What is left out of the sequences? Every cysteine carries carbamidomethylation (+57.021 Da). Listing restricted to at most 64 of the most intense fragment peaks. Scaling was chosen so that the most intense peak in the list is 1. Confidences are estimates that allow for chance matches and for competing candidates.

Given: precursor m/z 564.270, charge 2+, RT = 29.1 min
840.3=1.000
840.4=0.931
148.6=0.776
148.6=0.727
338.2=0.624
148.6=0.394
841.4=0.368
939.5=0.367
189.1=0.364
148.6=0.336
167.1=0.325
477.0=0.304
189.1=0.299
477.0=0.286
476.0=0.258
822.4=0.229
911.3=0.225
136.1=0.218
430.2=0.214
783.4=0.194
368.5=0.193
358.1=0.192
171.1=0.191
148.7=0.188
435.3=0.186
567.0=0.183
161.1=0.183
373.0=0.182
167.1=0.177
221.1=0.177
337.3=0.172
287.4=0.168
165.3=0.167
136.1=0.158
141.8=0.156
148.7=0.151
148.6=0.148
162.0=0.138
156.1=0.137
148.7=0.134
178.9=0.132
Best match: STVGTQTDYR
Posterior probability: 90%
Chemical formula: C46H74N14O19; Intensity explained: 28%; Source protein: Cilia- and flagella-associated protein 91 (CFAP91, Q7Z4T9); Position in protein: 187-196; Taxon: Homo sapiens; Order not fixed by the main ion series: S1-T2, T5-D8, Y9-R10
Fragment matches: Imm-Y = 136.1, a2 = 161.1, b2-H2O = 171.1, b2 = 189.1, y2 = 338.2, y6 = 783.4, y7-H2O = 822.4, y7 = 840.3, y8 = 939.5

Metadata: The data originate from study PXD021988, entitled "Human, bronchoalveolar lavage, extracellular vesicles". The sample was prepared from Homo sapiens. The sample: material: bronchoalveolar lavage fluid; extract: large extracellular vesicles; clinical group: lung cancer. Digestion of the proteins employed trypsin. Mass spectrometer: Orbitrap Fusion Lumos. Expect fragment mass errors of up to 0.5 m/z.